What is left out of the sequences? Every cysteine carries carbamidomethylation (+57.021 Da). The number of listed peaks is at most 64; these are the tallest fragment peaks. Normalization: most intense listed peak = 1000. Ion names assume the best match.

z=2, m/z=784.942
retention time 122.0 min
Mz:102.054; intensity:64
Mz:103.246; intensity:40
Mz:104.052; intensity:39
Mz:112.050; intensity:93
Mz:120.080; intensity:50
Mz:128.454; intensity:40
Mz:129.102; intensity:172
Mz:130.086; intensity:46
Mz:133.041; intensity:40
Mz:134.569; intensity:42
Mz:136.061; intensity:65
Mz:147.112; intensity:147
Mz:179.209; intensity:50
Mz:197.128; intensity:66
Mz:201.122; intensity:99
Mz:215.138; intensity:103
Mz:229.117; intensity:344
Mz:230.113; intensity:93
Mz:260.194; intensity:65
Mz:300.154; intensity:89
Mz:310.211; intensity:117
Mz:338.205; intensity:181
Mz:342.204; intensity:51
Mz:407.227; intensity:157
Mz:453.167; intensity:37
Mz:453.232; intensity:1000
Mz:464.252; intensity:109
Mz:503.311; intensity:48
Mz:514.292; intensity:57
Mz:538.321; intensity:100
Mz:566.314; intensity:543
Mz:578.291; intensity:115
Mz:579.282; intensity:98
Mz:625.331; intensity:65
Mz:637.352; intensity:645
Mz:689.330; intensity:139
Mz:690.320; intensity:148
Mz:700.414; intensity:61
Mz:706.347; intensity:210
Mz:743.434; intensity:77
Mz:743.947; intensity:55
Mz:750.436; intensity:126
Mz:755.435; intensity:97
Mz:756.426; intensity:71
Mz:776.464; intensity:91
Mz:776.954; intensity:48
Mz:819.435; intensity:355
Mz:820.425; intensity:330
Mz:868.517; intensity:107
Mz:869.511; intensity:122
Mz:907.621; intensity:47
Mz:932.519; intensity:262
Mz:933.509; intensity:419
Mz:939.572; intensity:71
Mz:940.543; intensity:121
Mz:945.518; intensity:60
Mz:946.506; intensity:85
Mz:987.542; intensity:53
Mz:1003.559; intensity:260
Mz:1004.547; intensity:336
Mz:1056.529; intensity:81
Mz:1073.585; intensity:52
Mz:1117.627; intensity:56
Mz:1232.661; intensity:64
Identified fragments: 147.112 y1 +K, 260.194 y2 +L, 407.227 y3 +M[Oxidation], 464.252 y4 +G, 578.291 y5 +N, 706.347 y6 +Q, 819.435 y7 +L, 932.519 y8 +L, 1003.559 y9 +A, 338.205 b3 +[Gln->pyro-Glu]-QLI, 453.232 b4 +D, 566.314 b5 +L, 637.352 b6 +A, 750.436 b7 +L, 129.102 y1-H2O, 130.086 y1-NH3, 514.292 y5-CH4SO, 689.330 y6-NH3, 755.435 y7-CH4SO, 868.517 y8-CH4SO, 197.128 a2, 310.211 a3, 538.321 a5, 201.122 int(ID-CO), 229.117 int(ID), 300.154 int(DLA), 104.052 imm. M
Ranked matches:
* [Gln->pyro-Glu]-QLIDLALLQNGM[Oxidation]LK	99%
Matched intensity: 62%; Bond coverage: 11 of 13; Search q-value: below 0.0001; Neutral mass: 1567.869 Da

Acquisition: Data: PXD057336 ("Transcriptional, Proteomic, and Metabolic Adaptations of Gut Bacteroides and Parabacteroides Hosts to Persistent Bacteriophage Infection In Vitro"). Proteins were digested with trypsin. Acquisition details: instrument Orbitrap Exploris 480, fragmentation HCD.